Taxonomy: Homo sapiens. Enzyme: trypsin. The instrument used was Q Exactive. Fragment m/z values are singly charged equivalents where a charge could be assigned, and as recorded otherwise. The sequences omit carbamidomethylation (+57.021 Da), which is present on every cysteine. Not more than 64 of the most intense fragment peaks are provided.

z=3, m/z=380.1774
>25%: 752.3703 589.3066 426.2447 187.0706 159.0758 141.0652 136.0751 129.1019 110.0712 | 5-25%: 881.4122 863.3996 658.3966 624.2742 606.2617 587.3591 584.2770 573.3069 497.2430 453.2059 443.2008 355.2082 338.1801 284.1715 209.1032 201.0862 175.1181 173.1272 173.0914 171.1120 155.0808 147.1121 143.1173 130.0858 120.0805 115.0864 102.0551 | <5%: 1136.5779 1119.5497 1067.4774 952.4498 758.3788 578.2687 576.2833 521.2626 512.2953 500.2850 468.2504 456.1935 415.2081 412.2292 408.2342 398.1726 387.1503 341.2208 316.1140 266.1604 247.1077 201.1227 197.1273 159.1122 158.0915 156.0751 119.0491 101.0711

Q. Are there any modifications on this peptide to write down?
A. No reportable modification.

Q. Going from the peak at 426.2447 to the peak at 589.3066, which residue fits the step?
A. The gap amounts to 163.0619; the matching residue is tyrosine (Y) at residue mass 163.0633.

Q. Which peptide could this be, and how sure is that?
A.
1. ADAEYYAAHK (prob. 0.99)

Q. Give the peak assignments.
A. 102.0551 is Imm-E, 110.0712 is Imm-H, 129.1019 is y1-18, 130.0858 is y1-17, 136.0751 is Imm-Y, 147.1121 is y1, 159.0758 is a2, 173.0914 is int. AE-28, 187.0706 is b2, 201.0862 is int. AE, 209.1032 is int. AH, 266.1604 is y2-18, 284.1715 is y2, 316.1140 is int. DAE, 338.1801 is y3-17, 355.2082 is y3, 387.1503 is b4, 398.1726 is int. YYA, 408.2342 is y4-18, 426.2447 is y4, 443.2008 is int. YAAH, 589.3066 is y5, 752.3703 is y6, 863.3996 is y7-18, 881.4122 is y7, 952.4498 is y8, 1067.4774 is y9

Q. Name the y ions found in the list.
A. y1, y2, y3, y4, y5, y6, y7, y8 and y9.

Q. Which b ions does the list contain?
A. b2 and b4.